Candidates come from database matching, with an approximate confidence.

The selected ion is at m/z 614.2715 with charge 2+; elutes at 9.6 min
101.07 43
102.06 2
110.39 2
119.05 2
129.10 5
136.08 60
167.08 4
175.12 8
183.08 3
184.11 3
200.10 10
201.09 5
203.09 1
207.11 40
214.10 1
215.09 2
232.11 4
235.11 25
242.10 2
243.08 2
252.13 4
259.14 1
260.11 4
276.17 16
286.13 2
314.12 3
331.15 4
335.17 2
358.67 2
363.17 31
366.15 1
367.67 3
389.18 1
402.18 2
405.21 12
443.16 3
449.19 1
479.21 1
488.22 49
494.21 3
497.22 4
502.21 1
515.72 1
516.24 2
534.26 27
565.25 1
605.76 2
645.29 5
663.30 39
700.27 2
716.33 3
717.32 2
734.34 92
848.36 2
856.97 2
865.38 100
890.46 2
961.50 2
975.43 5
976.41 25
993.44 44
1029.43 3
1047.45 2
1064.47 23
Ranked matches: {"YAQMAEEETR": "99%"}
Molecular formula: C50H78N14O20S; Error: +3.8 ppm; Matched intensity: 92%; Bond coverage: 9 of 9; Species: Acididesulfobacillus acetoxydans
Peak labels:
immonium Q 101.07
immonium E 102.06
immonium Y 136.08
y1 175.12
internal-AE-H2O 183.08
internal-AQ 200.10
internal-AE 201.09
internal-MA 203.09
a2 207.11
internal-QM-CO 232.11
b2 235.11
y2-NH3 259.14
internal-QM 260.11
y2 276.17
internal-AQM 331.15
a3 335.17
y6-H2O++ 358.67
b3 363.17
y6++ 367.67
internal-AQMA 402.18
y3 405.21
y8-H2O++ 488.22
b4 494.21
y8++ 497.22
y4-H2O 516.24
y4 534.26
b5 565.25
prec-NH3++ 605.76
y5-H2O 645.29
y5 663.30
y6-H2O 716.33
y6 734.34
y7 865.38
y8-H2O 975.43
y8-NH3 976.41
y8 993.44
y9-NH3 1047.45
y9 1064.47

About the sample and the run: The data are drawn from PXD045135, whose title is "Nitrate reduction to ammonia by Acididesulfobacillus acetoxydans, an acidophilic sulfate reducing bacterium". Taxonomy: Acididesulfobacillus acetoxydans. The sample: strain: DSM 29876; material: cells; medium: anoxic basal medium with glycerol and yeast extract; time: mid-exponential phase; treatment: nitrate as electron acceptor (20 mM nitrate). The protease used was trypsin. Instrument = Orbitrap Exploris 480; fragmentation = HCD.